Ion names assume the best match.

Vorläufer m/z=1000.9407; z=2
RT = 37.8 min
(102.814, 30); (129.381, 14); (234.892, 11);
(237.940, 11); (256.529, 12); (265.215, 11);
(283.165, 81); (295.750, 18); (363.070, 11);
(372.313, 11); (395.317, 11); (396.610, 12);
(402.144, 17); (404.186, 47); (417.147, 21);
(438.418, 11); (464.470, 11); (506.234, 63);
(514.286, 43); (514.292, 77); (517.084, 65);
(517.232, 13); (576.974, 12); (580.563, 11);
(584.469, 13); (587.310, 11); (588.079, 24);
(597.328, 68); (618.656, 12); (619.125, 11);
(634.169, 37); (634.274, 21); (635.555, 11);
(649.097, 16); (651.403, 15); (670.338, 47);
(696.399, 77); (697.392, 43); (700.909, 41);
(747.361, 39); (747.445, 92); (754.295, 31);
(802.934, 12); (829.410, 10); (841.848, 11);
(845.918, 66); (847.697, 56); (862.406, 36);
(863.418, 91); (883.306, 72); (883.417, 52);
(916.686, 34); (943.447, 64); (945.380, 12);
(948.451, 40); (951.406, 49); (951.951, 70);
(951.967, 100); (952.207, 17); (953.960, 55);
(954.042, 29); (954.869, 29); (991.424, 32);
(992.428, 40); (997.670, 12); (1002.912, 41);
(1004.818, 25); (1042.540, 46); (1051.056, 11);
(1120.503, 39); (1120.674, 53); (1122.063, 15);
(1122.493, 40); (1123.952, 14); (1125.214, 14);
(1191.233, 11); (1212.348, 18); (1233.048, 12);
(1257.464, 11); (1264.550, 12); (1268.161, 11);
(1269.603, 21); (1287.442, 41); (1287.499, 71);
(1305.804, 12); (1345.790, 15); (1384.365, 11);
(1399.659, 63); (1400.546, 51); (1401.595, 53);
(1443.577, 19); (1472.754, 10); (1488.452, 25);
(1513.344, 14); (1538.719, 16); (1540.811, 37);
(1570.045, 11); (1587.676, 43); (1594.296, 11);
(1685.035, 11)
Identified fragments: 634.274 -> y5, 747.361 -> y6, 862.406 -> y7, 991.424 -> y8, 951.406 -> y16++, 514.286 -> b5, 841.848 -> y14-NH3++, 696.399 -> b7-H3PO4, 1269.603 -> b12-H3PO4, 951.951 -> p-H3PO4++, 992.428 -> p-NH3++
Best match: VDSLVS(+79.97)LSEEDLESDQR
Match probability: 65%
Close rivals: VDSLVSLS(+79.97)EEDLESDQR - 20%
The doubt is over which residue is modified.
Species: Homo sapiens
Neutral mass: 1999.867 Da

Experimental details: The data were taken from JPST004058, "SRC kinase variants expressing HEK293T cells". The sample comes from Homo sapiens. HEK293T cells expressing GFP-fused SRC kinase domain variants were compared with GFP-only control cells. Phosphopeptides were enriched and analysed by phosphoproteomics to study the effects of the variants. Digestion protease: trypsin.